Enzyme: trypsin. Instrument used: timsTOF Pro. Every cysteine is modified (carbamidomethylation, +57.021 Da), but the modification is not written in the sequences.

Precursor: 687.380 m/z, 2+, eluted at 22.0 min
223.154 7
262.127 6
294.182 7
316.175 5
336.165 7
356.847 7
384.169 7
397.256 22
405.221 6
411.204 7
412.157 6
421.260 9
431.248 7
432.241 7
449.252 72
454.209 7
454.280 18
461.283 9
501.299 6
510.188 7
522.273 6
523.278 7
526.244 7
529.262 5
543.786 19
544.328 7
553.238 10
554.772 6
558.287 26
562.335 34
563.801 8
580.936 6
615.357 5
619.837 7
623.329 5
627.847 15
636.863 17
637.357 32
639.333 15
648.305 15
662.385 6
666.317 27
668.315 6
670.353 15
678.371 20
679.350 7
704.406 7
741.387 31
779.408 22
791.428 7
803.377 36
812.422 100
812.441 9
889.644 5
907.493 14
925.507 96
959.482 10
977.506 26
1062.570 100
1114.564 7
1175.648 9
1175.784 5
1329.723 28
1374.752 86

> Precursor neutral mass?
Neutral mass: 1372.745 Da; formula: (m/z − 1.00728) × 2.

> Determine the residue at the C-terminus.
Lysine, written K.

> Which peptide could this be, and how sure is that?
TPLHIAASEGHLK
Confidence: high, 99%

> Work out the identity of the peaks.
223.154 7 ?
262.127 6 ?
294.182 7 b3-H2O
316.175 5 ?
336.165 7 ?
356.847 7 ?
384.169 7 ?
397.256 22 y3
405.221 6 ?
411.204 7 ?
412.157 6 ?
421.260 9 ?
431.248 7 ?
432.241 7 ?
449.252 72 b4
454.209 7 ?
454.280 18 y4
461.283 9 ?
501.299 6 ?
510.188 7 ?
522.273 6 ?
523.278 7 y10-NH3 2+
526.244 7 ?
529.262 5 ?
543.786 19 ?
544.328 7 b5-H2O
553.238 10 ?
554.772 6 ?
558.287 26 ?
562.335 34 b5
563.801 8 ?
580.936 6 ?
615.357 5 b6-H2O
619.837 7 ?
623.329 5 ?
627.847 15 y12-H2O 2+
636.863 17 y12 2+
637.357 32 ?
639.333 15 ?
648.305 15 ?
662.385 6 ?
666.317 27 ?
668.315 6 ?
670.353 15 y6
678.371 20 precursor-H2O 2+
679.350 7 ?
704.406 7 b7
741.387 31 y7
779.408 22 ?
791.428 7 ?
803.377 36 ?
812.422 100 y8
812.441 9 ?
889.644 5 ?
907.493 14 y9-H2O
925.507 96 y9
959.482 10 b10-H2O
977.506 26 b10
1062.570 100 y10
1114.564 7 b11
1175.648 9 y11
1175.784 5 ?
1329.723 28 ?
1374.752 86 ?

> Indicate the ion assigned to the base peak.
m/z 1062.570 = y10; the last 10 residues (HIAASEGHLK), charge 1+.

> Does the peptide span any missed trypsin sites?
No missed cleavages.